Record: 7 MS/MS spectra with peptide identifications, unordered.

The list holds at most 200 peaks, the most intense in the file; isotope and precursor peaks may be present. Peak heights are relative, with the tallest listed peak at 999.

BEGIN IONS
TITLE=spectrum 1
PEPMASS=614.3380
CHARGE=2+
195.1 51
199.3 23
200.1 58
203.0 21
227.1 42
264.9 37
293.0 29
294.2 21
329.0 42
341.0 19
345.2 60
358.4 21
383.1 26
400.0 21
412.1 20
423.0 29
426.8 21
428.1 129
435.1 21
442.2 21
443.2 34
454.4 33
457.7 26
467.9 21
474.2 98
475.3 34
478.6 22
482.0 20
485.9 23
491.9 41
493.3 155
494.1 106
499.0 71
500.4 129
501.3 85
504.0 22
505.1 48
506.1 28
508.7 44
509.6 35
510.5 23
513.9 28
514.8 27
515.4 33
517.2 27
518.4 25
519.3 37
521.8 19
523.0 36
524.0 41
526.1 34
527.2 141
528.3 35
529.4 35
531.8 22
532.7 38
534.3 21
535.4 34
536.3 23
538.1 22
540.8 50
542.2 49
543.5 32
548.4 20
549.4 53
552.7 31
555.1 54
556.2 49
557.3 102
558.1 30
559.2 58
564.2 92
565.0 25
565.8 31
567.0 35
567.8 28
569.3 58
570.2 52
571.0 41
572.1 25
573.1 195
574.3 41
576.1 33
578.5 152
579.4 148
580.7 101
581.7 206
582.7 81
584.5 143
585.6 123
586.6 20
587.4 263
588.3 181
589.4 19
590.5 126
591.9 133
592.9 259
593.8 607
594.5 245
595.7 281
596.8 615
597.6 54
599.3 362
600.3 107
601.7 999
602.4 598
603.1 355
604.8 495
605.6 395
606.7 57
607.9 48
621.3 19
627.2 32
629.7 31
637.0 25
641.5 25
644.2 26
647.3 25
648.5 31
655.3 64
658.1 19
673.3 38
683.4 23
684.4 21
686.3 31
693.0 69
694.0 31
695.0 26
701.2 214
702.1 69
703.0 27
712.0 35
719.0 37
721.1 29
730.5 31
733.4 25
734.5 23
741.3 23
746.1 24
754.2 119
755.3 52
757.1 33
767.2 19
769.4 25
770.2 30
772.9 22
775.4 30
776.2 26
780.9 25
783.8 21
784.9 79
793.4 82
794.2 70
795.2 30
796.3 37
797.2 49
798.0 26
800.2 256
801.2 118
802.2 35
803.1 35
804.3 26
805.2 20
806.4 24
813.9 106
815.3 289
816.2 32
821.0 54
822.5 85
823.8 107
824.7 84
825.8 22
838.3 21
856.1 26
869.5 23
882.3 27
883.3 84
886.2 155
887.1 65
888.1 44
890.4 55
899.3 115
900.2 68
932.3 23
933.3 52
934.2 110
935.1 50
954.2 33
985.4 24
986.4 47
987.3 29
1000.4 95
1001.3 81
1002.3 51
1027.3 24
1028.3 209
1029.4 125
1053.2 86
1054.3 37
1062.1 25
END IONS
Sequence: AQEVVQVEAVR
Estimated probability: 0.90
Also possible: none
Matched intensity: 15%; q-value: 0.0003; Order not fixed by the main ion series: A1-Q2
Peak assignments:
* 474.2 = y4
* 573.1 = y5
* 701.2 = y6
* 800.2 = y7
* 899.3 = y8
* 1028.3 = y9
* 329.0 = b3
* 428.1 = b4
* 527.2 = b5
* 655.3 = b6
* 754.2 = b7
* 883.3 = b8
* 954.2 = b9
* 1053.2 = b10
* 475.3 = y4 isotope
* 528.3 = b5 isotope
* 574.3 = y5 isotope
* 702.1 = y6 isotope
* 755.3 = b7 isotope
* 801.2 = y7 isotope
* 900.2 = y8 isotope
* 1029.4 = y9 isotope
* 1054.3 = b10 isotope

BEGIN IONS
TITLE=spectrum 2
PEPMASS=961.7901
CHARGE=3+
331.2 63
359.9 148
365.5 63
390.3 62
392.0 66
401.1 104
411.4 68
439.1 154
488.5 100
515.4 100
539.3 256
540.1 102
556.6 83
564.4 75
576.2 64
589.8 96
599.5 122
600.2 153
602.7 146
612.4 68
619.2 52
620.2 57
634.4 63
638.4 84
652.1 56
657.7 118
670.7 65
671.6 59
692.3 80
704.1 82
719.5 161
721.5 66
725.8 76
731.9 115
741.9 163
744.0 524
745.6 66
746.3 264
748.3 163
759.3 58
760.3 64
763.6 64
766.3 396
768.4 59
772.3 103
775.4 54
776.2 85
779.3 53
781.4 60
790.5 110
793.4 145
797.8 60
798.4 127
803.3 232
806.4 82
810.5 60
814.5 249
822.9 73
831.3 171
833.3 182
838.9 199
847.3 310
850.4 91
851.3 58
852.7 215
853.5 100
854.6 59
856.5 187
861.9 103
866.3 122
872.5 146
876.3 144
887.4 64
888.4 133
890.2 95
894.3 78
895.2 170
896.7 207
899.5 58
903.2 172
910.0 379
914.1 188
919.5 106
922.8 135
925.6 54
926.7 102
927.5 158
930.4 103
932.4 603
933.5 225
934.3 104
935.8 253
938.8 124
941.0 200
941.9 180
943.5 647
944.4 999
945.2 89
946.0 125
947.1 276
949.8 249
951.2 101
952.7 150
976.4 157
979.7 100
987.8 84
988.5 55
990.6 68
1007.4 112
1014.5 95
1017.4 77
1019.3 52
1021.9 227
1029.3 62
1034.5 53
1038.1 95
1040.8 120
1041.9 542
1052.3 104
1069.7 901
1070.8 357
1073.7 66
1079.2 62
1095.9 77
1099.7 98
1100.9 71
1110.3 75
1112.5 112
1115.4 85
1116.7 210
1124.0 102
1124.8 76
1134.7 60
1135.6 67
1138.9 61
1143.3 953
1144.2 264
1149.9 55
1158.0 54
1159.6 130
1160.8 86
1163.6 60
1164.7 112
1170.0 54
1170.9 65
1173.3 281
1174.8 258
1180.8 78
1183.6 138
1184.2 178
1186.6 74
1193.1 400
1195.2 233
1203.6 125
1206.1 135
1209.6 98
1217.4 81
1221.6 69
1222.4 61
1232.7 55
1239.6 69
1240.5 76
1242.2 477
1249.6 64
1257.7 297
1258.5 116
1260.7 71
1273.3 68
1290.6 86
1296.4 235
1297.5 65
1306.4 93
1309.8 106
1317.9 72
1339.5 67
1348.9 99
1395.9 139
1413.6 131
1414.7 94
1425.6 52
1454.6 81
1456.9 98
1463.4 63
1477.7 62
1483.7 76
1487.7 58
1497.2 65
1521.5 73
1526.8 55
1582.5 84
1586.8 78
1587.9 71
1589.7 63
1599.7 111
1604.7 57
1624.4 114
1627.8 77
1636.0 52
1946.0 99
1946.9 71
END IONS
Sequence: AAEEVVFGEPEVTTGASSDLQQVSSM[+15.9949]AK
Estimated probability: 0.90
Also possible: none
Matched intensity: 23%; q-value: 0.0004; Order not fixed by the main ion series: A1-E4, E11-V12, T13-A16, S18-D19, S24-K28
Peak assignments:
* 539.3 = y5
* 638.4 = y6
* 766.3 = y7
* 894.3 = y8
* 1007.4 = y9
* 1209.6 = y11
* 1296.4 = y12
* 976.4 = y19²⁺
* 1040.8 = y20²⁺
* 1069.7 = y21²⁺
* 1143.3 = y22²⁺
* 1242.2 = y24²⁺
* 401.1 = b4
* 746.3 = b7
* 803.3 = b8
* 932.4 = b9
* 1029.3 = b10
* 1257.7 = b12
* 938.8 = b19²⁺
* 1173.3 = b23²⁺
* 1239.6 = b12-H2O
* 540.1 = y5 isotope
* 933.5 = b9 isotope
* 1258.5 = b12 isotope
* 1297.5 = y12 isotope

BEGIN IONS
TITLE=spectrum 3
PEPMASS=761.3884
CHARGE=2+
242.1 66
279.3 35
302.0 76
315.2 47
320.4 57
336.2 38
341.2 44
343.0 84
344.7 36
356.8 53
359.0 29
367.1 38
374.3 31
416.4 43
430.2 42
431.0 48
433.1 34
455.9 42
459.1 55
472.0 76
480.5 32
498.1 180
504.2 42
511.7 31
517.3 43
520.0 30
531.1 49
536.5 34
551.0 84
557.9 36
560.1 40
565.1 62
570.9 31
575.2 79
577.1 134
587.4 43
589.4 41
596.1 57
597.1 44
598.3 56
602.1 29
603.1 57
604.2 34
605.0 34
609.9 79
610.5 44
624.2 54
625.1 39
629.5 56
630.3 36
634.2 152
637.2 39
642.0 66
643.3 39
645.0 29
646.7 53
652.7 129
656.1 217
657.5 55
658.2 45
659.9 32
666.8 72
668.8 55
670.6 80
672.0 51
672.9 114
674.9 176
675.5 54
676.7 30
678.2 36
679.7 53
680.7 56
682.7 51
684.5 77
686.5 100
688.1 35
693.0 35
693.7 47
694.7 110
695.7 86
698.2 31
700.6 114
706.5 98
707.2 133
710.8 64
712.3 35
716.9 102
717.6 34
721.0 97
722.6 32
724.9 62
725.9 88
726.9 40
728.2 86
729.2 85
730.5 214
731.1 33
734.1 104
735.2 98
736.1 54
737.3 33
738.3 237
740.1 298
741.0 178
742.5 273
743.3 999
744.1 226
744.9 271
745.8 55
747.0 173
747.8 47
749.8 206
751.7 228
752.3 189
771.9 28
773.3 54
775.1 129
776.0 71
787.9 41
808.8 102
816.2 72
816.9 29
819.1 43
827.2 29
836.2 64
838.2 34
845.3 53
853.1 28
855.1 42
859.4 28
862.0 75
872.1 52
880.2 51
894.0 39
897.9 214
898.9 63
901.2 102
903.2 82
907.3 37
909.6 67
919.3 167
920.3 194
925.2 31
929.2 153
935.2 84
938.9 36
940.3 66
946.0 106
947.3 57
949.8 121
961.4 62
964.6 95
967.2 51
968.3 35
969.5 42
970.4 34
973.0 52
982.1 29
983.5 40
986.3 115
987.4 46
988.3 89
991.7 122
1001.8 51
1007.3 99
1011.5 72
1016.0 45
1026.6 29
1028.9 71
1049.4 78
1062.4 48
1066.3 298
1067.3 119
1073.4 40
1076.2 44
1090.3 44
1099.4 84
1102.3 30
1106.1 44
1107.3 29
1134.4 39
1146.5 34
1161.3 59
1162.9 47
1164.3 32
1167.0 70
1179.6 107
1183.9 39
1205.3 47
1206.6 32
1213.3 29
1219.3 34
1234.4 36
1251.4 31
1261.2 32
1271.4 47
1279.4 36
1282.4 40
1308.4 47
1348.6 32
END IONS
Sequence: DNILFGSPFDLQR
Estimated probability: 0.99
Also possible: none
Matched intensity: 10%; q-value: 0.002; Order not fixed by the main ion series: D1-I3, G6-S7, D10-L11, Q12-R13
Peak assignments:
* 531.1 = y4
* 678.2 = y5
* 775.1 = y6
* 919.3 = y8
* 1066.3 = y9
* 1179.6 = y10
* 343.0 = b3
* 603.1 = b5
* 747.0 = b7
* 1219.3 = b11
* 575.2 = a5
* 752.3 = parent-H2O²⁺
* 776.0 = y6 isotope
* 1067.3 = y9 isotope

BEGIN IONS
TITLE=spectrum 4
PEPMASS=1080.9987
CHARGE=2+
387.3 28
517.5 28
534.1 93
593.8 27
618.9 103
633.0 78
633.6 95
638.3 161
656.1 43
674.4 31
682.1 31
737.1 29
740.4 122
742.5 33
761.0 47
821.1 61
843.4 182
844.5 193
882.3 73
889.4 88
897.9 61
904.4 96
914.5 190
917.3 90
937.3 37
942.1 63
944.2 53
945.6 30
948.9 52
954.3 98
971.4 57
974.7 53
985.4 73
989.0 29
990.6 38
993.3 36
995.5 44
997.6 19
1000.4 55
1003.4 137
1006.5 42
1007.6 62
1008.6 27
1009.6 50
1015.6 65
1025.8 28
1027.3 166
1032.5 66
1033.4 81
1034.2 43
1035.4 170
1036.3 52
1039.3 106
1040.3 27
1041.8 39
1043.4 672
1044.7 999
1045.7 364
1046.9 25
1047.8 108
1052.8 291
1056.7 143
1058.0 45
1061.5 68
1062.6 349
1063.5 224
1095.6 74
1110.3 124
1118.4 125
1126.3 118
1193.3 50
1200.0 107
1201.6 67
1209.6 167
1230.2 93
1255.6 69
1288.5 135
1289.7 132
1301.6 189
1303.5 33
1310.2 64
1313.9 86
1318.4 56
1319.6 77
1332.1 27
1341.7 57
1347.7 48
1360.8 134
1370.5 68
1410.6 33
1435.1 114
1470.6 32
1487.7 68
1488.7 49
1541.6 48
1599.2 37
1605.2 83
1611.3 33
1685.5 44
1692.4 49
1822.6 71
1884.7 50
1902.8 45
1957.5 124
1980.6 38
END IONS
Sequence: SNEVDEQASASEAPIVADSNK
Estimated probability: 0.90
Also possible: none
Matched intensity: 18%; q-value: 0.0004; Order not fixed by the main ion series: S1-E6, Q7-A8, A10-S11, P14-V16, A17-K21
Peak assignments:
* 534.1 = y5
* 843.4 = y8
* 914.5 = y9
* 1043.4 = y10
* 1201.6 = y12
* 1288.5 = y13
* 1487.7 = y15
* 1118.4 = b11
* 1318.4 = b13
* 1470.6 = y15-NH3
* 1289.7 = y13 isotope
* 1488.7 = y15 isotope

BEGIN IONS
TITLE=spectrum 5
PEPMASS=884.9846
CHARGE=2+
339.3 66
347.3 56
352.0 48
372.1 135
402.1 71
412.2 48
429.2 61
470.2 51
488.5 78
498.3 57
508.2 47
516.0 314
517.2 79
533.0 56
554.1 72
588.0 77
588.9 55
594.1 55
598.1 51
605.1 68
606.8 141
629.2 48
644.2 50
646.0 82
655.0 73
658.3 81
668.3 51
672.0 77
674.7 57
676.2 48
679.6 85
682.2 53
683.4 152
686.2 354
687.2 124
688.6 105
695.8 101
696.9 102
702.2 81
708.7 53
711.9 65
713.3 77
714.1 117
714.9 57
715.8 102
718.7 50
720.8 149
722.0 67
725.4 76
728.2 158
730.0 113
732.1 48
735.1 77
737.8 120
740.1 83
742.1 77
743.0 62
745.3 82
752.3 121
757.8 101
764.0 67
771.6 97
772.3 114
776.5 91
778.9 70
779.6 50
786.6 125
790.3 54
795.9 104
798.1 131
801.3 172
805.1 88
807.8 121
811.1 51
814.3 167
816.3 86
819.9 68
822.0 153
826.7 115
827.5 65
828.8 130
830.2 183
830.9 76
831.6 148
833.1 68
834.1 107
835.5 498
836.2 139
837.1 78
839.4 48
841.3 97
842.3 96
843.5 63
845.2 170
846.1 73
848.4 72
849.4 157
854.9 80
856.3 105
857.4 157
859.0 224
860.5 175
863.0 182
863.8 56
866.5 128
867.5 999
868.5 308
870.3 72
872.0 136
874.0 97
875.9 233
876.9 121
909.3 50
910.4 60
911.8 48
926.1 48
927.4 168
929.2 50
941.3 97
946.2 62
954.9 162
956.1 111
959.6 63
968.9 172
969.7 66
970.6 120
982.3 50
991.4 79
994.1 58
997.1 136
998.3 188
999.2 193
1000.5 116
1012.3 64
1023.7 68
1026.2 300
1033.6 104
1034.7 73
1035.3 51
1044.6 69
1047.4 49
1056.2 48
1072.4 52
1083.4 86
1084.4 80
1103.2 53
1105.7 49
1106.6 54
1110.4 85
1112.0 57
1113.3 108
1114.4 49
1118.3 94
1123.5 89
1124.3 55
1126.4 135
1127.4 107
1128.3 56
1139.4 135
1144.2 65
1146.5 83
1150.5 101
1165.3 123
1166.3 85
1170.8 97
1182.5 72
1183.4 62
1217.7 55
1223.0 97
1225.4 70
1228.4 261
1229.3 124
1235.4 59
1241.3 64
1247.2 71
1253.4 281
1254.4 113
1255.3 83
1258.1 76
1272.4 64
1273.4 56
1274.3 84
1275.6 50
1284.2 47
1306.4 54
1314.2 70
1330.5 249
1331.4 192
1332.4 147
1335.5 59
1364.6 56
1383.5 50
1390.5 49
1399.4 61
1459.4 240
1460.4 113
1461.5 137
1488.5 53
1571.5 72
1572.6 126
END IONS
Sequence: VPLEGFQALQGISGPQK
Estimated probability: 0.99
Also possible: none
Matched intensity: 20%; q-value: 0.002; Order not fixed by the main ion series: G5-F6, P15-K17
Peak assignments:
* 372.1 = y3
* 429.2 = y4
* 516.0 = y5
* 629.2 = y6
* 686.2 = y7
* 814.3 = y8
* 927.4 = y9
* 998.3 = y10
* 1126.4 = y11
* 1330.5 = y13
* 1459.4 = y14
* 1572.6 = y15
* 835.5 = y16²⁺
* 1083.4 = b10
* 1253.4 = b12
* 909.3 = y9-H2O
* 1123.5 = b11-NH3
* 1235.4 = b12-H2O
* 875.9 = parent-H2O²⁺
* 517.2 = y5 isotope
* 687.2 = y7 isotope
* 1127.4 = y11 isotope
* 1254.4 = b12 isotope
* 1331.4 = y13 isotope
* 1460.4 = y14 isotope

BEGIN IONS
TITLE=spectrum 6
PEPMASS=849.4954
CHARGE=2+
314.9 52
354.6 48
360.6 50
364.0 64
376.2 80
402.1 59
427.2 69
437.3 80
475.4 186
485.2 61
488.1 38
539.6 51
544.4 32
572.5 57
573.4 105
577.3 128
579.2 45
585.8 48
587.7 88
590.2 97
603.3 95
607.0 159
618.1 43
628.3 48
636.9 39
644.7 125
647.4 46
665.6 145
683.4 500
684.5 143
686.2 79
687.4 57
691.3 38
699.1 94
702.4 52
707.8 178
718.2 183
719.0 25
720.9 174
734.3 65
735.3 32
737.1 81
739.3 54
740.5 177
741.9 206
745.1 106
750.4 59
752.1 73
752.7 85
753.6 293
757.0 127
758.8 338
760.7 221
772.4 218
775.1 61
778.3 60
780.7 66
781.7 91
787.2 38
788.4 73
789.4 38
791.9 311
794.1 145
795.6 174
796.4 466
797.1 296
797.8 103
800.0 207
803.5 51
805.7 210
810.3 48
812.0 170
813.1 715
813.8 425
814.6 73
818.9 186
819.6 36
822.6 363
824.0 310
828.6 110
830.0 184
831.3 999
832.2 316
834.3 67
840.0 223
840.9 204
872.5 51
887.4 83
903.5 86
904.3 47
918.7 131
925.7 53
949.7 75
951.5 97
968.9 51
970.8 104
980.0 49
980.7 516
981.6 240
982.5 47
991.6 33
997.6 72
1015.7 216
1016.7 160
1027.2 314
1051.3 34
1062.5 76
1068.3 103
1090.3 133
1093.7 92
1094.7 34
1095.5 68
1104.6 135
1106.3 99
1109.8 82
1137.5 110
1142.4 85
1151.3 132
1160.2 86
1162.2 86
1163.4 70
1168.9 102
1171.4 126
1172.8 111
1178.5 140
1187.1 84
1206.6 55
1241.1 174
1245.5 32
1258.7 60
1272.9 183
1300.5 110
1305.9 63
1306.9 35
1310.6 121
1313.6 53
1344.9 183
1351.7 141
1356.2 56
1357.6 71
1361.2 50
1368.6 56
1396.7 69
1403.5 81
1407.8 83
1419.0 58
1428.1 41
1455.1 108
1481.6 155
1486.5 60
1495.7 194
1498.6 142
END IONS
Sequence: AELQYLAILPTLQPK
Estimated probability: 0.90
Also possible: none
Matched intensity: 15%; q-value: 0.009; Order not fixed by the main ion series: A1-Y5, A7-I8, P10-T11, L12-K15
Peak assignments:
* 485.2 = y4
* 683.4 = y6
* 796.4 = y7
* 980.7 = y9
* 1093.7 = y10
* 718.2 = b6
* 1015.7 = b9
* 772.4 = b7-NH3
* 997.6 = b9-H2O
* 577.3 = a5
* 684.5 = y6 isotope
* 981.6 = y9 isotope
* 1016.7 = b9 isotope

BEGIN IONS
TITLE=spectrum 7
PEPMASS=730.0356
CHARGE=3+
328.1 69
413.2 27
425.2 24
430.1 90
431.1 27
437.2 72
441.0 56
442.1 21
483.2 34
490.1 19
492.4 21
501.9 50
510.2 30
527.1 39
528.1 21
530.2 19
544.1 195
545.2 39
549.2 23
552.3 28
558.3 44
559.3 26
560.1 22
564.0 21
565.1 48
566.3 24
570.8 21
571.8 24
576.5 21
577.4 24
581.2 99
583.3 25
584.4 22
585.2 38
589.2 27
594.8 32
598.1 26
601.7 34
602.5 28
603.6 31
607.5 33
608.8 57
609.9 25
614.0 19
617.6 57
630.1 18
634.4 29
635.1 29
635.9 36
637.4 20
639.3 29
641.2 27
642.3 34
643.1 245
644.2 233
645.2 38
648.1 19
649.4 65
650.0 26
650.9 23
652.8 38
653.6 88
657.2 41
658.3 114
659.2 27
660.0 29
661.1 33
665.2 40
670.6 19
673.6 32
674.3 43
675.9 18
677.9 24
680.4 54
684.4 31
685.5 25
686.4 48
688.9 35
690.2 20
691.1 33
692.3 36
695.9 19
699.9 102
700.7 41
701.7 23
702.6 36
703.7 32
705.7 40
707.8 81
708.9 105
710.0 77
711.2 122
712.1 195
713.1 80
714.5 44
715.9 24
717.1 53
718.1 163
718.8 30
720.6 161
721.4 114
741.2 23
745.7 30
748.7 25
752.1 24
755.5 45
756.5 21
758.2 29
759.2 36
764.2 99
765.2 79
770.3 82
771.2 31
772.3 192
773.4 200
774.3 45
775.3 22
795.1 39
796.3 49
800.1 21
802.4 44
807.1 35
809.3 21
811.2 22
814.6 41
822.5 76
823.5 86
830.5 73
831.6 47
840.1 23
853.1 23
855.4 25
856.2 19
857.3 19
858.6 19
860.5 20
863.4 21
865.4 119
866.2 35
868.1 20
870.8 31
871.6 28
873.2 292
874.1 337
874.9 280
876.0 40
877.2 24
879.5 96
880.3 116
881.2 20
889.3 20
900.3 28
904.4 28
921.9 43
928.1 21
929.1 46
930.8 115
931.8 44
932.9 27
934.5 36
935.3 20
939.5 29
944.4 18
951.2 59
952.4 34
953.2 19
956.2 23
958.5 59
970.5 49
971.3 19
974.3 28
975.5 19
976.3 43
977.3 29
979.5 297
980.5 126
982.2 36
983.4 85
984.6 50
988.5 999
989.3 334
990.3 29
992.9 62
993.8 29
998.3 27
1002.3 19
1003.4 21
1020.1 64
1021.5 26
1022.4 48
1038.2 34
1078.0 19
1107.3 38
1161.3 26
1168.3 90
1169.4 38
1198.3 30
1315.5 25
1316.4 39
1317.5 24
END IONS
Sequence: LVDLSNKPDWFTEVNPEGK
Estimated probability: 0.99
Also possible: none
Matched intensity: 34%; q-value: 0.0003; Order not fixed by the main ion series: L1-V2, S5-N6, P8-W10, P16-K19
Peak assignments:
* 430.1 = y4
* 544.1 = y5
* 643.1 = y6
* 772.3 = y7
* 873.2 = y8
* 874.1 = y15²⁺
* 930.8 = y16²⁺
* 988.5 = y17²⁺
* 642.3 = b6
* 770.3 = b7
* 1168.3 = b10
* 1315.5 = b11
* 658.3 = b11²⁺
* 708.9 = b12²⁺
* 773.4 = b13²⁺
* 880.3 = b15²⁺
* 865.4 = y15-H2O²⁺
* 979.5 = y17-H2O²⁺
* 699.9 = b12-H2O²⁺
* 764.2 = b13-H2O²⁺
* 431.1 = y4 isotope
* 545.2 = y5 isotope
* 771.2 = b7 isotope
* 1169.4 = b10 isotope

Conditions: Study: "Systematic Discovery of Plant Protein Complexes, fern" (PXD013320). The origin of the sample is Ceratopteris richardii. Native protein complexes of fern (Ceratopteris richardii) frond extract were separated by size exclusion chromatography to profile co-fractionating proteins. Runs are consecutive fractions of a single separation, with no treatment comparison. Proteolysis was carried out with trypsin. Mass spectrometer used: Orbitrap Fusion. Fragment tolerance: 0.5 m/z.